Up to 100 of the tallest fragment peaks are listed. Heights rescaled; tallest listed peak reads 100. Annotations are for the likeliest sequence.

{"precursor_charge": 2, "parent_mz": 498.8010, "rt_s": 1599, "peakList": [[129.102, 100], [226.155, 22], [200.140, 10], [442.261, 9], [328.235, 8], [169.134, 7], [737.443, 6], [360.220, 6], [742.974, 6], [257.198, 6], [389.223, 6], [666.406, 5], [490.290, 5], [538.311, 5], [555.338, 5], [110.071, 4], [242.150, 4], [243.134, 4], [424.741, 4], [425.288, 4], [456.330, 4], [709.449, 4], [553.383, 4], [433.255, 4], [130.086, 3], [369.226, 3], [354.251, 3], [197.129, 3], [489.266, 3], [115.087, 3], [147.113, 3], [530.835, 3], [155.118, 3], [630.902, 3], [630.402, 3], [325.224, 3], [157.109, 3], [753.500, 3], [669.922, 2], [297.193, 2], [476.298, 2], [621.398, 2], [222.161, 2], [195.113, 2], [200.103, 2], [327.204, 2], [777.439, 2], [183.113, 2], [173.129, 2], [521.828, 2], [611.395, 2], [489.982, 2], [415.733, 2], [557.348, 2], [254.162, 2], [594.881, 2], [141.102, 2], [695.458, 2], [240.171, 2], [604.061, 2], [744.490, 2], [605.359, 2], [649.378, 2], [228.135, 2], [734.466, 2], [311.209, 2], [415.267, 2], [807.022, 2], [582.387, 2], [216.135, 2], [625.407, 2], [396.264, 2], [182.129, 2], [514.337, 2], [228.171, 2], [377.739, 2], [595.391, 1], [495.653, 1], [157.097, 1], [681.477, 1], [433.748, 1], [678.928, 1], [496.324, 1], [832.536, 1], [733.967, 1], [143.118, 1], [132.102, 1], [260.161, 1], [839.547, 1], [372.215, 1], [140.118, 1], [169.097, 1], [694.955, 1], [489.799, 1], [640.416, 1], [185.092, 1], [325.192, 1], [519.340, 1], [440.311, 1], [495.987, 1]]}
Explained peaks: 132.10: y1, 260.16: y2, 254.16: b2, 538.31: b5, 666.41: b6, 737.44: b7, 369.23: b7 2+, 433.26: b8 2+, 242.15: y2-H2O, 243.13: y2-NH3, 649.38: b6-NH3, 325.19: b6-NH3 2+, 360.22: b7-H2O 2+, 424.74: b8-NH3 2+, 709.45: a7, 489.80: precursor-H2O 2+, 490.29: precursor-NH3 2+
Best hit: RPGLNKAQL
Confidence: high
Modified residues: none
Calculated monoisotopic mass: 995.5876 Da
Intensity explained: 15%
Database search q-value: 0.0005

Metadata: Species of origin: Homo sapiens. Experimental condition: clinical group: metastatic ovarian cancer; extract: HLA class I immunopeptidome. Was there a digestion step? No, the peptides were measured without protease treatment. MS2 spectra: HCD, acquired on Orbitrap Eclipse.